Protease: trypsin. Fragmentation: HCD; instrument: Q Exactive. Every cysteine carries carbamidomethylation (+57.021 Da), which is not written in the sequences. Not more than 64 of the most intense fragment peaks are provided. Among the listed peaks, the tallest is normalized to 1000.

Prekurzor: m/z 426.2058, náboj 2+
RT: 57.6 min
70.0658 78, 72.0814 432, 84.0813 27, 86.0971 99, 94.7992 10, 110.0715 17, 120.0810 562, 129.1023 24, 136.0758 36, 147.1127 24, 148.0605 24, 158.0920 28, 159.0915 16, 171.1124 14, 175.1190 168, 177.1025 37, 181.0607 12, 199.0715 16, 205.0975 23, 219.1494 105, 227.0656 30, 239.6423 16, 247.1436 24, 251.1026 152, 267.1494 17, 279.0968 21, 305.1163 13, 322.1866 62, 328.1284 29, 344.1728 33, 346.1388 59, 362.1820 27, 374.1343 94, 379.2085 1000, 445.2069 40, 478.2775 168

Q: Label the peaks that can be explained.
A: y1 175.1190; y2 322.1866; y3 379.2085; y4 478.2775; y4(2+) 239.6423; b2 227.0656; b3 374.1343; y1-NH3 158.0920; y3-NH3 362.1820; a2 199.0715; a3 346.1388; int. GF-CO 177.1025; int. GF 205.0975; int. FV-CO 219.1494; int. FV 247.1436; V immonium 72.0814; F immonium 120.0810

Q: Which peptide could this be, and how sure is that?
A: [Gln->pyro-Glu]-QDFVGFR
Match probability: 99%

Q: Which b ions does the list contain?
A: b2 and b3.

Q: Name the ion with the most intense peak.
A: m/z 379.2085, ion y3, the last 3 residues (GFR), charge 1+.

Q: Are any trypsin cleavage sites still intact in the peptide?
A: Zero.

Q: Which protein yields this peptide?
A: Integrin beta (PSYICH_LOCUS2366, A0A9P0G808), residues 45 to 51.